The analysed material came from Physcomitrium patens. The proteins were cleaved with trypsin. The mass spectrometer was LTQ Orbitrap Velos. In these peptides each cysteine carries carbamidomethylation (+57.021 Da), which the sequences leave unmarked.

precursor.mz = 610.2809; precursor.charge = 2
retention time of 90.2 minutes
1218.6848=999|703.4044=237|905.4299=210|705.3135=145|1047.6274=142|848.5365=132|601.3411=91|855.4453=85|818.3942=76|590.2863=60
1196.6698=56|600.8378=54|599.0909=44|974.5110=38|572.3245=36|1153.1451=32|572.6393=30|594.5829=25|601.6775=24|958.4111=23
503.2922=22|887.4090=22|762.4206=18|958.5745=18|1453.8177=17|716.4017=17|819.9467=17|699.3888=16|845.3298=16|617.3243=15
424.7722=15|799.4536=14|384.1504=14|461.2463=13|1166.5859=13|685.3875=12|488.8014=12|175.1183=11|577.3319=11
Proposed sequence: (ac)-SGQSLDEQSAR
Assignment confidence: very strong
Modified residues: acetylation on the N-terminus; Molecular formula: C47H78N16O22; Error: -0.3 ppm; Matched intensity: 19%; Cleavages seen: 6 of 10; From protein: Uncharacterized protein (LOC112287358, A9RWG5); Position in protein: 2-12; Taxon: Physcomitrium patens; Order taken from the database: S1-Q3, Q8-A10
Ion assignments: [(905.4299, "y8"), (705.3135, "y6"), (818.3942, "y7"), (590.2863, "y5"), (384.1504, "b4-H2O"), (461.2463, "y4"), (175.1183, "y1")]